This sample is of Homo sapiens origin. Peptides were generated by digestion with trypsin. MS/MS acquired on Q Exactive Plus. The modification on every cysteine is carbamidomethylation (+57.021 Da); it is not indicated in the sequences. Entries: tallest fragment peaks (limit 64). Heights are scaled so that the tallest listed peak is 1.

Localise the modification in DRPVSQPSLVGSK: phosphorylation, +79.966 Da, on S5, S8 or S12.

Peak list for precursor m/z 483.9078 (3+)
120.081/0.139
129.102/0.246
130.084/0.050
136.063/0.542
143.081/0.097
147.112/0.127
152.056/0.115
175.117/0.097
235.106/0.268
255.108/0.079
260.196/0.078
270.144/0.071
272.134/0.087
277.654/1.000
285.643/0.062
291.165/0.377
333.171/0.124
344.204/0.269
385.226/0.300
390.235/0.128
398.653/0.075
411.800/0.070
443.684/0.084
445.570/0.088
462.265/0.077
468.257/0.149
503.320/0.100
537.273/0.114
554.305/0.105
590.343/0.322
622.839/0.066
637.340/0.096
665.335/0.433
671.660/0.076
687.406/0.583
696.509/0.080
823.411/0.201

Fits S5, not S8: y7 2+ at 344.204, y6 at 590.343 and y7 at 687.406. A modification at S5 accounts for y3 at 291.165, y6 at 590.343 and y7 at 687.406, whereas one at S12 does not. The location is S5: DRPVS(ph)QPSLVGSK.

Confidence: 0.99
Identified fragments:
y1 +K 147.112
y3 +GS 291.165
y4 +V 390.235
y5 +L 503.320
y6 +S 590.343
y7 +P 687.406
y7 2+ 344.204
b2 +DR 272.134
b4 +PV 468.257
y1-H2O 129.102
y1-NH3 130.084
b2-NH3 255.108
b5-H3PO4 537.273
b6-H3PO4 665.335
b6-H3PO4 2+ 333.171